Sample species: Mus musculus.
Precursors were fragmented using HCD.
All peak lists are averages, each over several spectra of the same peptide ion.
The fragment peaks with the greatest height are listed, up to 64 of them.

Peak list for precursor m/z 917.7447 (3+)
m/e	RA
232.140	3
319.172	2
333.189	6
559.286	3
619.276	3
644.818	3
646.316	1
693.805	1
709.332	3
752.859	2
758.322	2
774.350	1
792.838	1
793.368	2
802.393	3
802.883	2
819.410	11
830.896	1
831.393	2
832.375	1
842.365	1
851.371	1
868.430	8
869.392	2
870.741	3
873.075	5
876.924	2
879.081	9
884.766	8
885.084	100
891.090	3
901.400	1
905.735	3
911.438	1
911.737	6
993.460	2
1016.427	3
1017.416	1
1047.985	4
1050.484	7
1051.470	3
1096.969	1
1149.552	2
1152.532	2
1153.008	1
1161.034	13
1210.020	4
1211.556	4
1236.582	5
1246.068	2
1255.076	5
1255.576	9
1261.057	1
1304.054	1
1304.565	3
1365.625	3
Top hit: [iTRAQ4plex]-STPESGES[Phospho]DK[iTRAQ4plex]ESVGSSSLGNEGSR
Match confidence: 99%
Elemental formula: C100[13C]6H176N31[15N]2O50P; Calculated monoisotopic mass: 2750.2123 Da; Intensity explained: 77%; Organism: Mus musculus; Stretches of unproven order: P3-E4, G6-E7, D9-K10, S17-L18, G19-N20, G22-R24
Assigned peaks: 319.172 is y3 +GSR, 619.276 is y6 +GNE, 819.410 is y8 +SL, 993.460 is y10 +SS, 1050.484 is y11 +G, 1149.552 is y12 +V, 1236.582 is y13 +S, 1365.625 is y14 +E, 876.924 is y16++ +DK[iTRAQ4plex], 1096.969 is y20++, 1210.020 is y22++ +PE, 232.140 is b1 +[iTRAQ4plex]-S, 333.189 is b2 +T, 559.286 is b4 +PE, 646.316 is b5 +S, 832.375 is b7 +GE, 693.805 is b10++ +S[Phospho]DK[iTRAQ4plex], 758.322 is b11++ +E, 851.371 is b13++ +SV, 1152.532 is b20++, 868.430 is y16-NH3++, 911.438 is y17-H3PO4++, 1047.985 is y20-H3PO4++, 1161.034 is y22-H3PO4++, 1211.556 is y23-H3PO4++, 901.400 is b8-H3PO4, 1016.427 is b9-H3PO4, 644.818 is b10-H3PO4++, 709.332 is b11-H3PO4++, 752.859 is b12-H3PO4++, 792.838 is b12-H2O++, 842.365 is b13-H2O++, 830.896 is b14-H3PO4++, 885.084 is parent-H3PO4+++, 911.737 is parent-H2O+++, 831.393 is b14-H3PO4++ isotope, 1017.416 is b9-H3PO4 isotope